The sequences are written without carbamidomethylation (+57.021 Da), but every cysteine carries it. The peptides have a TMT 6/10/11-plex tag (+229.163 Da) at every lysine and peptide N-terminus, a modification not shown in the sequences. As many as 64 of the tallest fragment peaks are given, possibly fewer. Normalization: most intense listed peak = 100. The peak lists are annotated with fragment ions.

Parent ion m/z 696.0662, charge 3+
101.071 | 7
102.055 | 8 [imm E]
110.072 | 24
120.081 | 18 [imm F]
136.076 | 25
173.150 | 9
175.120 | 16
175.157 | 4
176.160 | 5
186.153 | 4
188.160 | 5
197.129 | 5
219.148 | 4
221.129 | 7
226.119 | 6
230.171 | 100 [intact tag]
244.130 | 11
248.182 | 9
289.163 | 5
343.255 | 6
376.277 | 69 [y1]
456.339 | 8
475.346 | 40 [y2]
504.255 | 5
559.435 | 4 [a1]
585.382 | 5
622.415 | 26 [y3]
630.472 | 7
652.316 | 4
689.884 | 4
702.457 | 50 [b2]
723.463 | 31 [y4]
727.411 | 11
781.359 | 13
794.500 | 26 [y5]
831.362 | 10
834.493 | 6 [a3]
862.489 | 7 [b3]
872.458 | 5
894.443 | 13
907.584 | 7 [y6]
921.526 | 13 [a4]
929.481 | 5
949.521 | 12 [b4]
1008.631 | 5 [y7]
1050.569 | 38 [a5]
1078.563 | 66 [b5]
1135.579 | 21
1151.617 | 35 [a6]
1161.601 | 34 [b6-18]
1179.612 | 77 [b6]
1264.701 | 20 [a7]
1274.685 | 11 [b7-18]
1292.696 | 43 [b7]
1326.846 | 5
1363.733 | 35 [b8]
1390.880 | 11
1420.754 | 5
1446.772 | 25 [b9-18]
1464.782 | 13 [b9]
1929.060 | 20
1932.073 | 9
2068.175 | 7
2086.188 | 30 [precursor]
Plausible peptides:
#1 KDCSETLATFVK (99%)
Chemical formula: C84[13C]12H159N18[15N]3O27S | Monoisotopic mass: 2085.1749 Da | Mass error: +0.9 ppm | Share of listed intensity explained: 72% | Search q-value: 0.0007 | Measured neutral mass: 2085.177 Da | Order taken from the database: K1-D2

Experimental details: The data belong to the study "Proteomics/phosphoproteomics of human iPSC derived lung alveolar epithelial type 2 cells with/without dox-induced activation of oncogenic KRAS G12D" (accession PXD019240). The sample material stems from Homo sapiens. Sample conditions: strain: iPSC line with NKX2-1 GFP and SFTPC tdTomato reporters; material: iPSC-derived alveolar epithelial type 2 cells; genotype: doxycycline-inducible KRAS G12D in AAVS1; extract: whole proteome; tmt mix: doxycycline vs vehicle. Enzyme: trypsin. Mass spectrometer: Q Exactive HF-X. Multiply charged fragments may be listed at their singly charged m/z, since the data were charge-deconvoluted.